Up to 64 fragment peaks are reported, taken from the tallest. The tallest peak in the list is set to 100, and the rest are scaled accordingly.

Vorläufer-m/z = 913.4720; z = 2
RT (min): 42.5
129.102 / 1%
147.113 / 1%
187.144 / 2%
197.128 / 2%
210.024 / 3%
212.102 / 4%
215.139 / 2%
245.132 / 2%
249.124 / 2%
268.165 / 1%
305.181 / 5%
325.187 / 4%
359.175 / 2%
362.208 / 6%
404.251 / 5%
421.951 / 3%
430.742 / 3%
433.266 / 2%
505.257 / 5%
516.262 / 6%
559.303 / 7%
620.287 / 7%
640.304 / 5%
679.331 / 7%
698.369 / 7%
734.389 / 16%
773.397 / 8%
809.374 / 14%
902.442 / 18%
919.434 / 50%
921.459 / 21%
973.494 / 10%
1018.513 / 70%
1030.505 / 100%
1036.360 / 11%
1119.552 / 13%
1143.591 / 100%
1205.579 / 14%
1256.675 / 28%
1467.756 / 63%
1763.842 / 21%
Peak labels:
1030.505 y(9)+
1143.591 y(10)+
1256.675 y(11)+
902.442 y(7)+
734.389 y(13)++
973.494 y(8)+
212.102 int NP
325.187 int LNP
359.175 b(3)+
245.132 b(2)+
Possible sequences:
1) MLNPNIIGAEHYNIAR (0.99)
Calculated monoisotopic mass: 1824.9305 Da | From protein: ATP synthase subunit beta, mitochondrial (ATP2, P38482) | Residues: 386-401 | Observed mass: 1824.929 Da | Order not shown by the fragments: M1-L2, P4-N5, E10-R16

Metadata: Biological source: Chlamydomonas reinhardtii. Sample details: material: cells, membrane-enriched pellet; treatment: UV-B; time: 16 h; medium: High Salt Medium. Protein digestion was performed with trypsin. Source instrument: Q Exactive HF.